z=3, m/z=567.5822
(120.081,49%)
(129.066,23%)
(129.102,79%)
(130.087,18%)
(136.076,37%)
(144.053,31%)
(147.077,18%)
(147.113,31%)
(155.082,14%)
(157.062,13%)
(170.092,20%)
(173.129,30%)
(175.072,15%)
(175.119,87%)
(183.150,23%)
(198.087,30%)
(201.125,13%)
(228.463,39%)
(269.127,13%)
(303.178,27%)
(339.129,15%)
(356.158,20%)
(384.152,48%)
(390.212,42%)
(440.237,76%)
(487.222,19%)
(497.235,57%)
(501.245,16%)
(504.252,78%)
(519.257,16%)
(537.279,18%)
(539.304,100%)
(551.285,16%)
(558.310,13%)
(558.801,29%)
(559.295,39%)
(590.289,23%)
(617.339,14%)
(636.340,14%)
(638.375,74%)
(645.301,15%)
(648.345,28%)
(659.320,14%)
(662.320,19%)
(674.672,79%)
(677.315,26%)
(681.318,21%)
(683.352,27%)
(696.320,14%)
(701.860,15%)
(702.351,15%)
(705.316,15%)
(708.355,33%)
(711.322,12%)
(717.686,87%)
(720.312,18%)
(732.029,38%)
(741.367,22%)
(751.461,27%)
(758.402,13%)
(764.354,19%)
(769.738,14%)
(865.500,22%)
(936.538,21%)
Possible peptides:
1. AGYDGESIGNCPFSQR [90%]
Molecular formula: C71H105N21O26S | Error: -0.7 ppm | Intensity explained: 16% | Cleavages seen: 6 of 15 | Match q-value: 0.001
Fragment matches: {"175.119": "y1 +R", "303.178": "y2 +Q", "390.212": "y3 +S", "537.279": "y4 +F", "705.316": "y13(2+)", "129.066": "b2 +AG", "720.312": "y6-NH3", "120.081": "imm. F", "136.076": "imm. Y"}

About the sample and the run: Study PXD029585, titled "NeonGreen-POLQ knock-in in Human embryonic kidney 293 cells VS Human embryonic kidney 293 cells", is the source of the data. Sample origin: Homo sapiens. Sample details: strain: HEK-293T; material: nuclear extract; extract: mNeonGreen-Trap immunoprecipitation. The enzyme used for digestion was trypsin. The spectra come from Orbitrap Exploris 480, and fragmentation was by HCD.